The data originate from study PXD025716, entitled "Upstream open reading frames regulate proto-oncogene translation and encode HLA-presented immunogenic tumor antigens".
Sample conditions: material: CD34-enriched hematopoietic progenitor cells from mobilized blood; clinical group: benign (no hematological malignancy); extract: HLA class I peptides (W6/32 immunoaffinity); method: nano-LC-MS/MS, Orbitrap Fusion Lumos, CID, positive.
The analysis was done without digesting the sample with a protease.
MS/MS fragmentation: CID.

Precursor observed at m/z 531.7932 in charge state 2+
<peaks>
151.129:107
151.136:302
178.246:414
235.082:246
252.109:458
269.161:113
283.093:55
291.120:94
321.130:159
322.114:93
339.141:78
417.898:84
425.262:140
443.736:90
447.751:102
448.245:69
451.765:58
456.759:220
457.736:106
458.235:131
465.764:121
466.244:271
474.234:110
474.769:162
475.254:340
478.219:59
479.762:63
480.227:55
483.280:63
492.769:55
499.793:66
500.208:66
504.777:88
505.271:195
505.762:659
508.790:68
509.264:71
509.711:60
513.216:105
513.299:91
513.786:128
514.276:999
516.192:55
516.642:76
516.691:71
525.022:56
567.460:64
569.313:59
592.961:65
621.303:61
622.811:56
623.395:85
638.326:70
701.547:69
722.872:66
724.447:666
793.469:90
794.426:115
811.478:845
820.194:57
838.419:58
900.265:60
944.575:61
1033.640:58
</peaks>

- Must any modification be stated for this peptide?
  No, none.

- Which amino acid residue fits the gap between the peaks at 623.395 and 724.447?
  The residue mass of threonine (T) is 101.048, which matches the gap of 101.052.

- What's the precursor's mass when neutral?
  The value is 1061.572 Da, the product of (m/z − 1.00728) and 2.

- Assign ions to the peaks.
  y2 +HL 269.16
y3 +R 425.26
y5 +VV 623.40
y6 +T 724.45
y7 +S 811.48
y8^2 +H 474.77
b2 +NH 252.11
b3 +S 339.14
b6 +TVV 638.33
b7 +R 794.43
b8^2 +H 466.24
y7-H2O 793.47
y8-H2O^2 465.76
b2-NH3 235.08
b3-H2O 321.13
b3-NH3 322.11
b6-NH3 621.30
b8-NH3^2 457.74

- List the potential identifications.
  - NHSTVVRHL (99%)

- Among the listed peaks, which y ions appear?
  y2, y3, y5, y6, y7 and y8.

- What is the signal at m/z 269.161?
  Ion y2 is the peak at m/z 269.161: the last 2 residues (HL), charge 1+.